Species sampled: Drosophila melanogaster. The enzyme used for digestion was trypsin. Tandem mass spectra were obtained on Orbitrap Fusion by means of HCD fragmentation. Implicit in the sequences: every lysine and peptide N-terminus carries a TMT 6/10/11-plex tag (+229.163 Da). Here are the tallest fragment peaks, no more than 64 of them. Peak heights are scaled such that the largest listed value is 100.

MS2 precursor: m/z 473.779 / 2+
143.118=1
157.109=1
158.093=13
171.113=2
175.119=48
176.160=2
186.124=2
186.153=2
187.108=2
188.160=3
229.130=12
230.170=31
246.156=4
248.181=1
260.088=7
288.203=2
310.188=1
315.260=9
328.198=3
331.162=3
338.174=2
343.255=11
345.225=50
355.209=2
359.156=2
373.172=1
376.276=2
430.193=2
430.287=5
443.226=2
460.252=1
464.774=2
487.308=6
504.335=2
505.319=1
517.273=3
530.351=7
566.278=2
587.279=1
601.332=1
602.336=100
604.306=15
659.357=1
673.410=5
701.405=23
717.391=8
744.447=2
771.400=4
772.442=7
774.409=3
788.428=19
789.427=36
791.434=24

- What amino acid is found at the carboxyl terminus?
  R, that is, arginine.

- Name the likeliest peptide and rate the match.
    LSGDVAR [near certain]

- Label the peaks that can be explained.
  143.118 internal VA-CO
157.109 y1-H2O
158.093 y1-NH3
171.113 internal VA
175.119 y1
229.130 y2-NH3
230.170 whole tag
246.156 y2
260.088 internal SGD
315.260 a1
328.198 y3-NH3
343.255 b1
345.225 y3
359.156 internal SGDV
430.287 b2
443.226 y4-NH3
460.252 y4
464.774 prec-H2O++
487.308 b3
517.273 y5
587.279 y6-NH3
602.336 b4
604.306 y6
673.410 a5
701.405 b5
744.447 a6
772.442 b6

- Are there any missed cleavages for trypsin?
  The peptide contains none.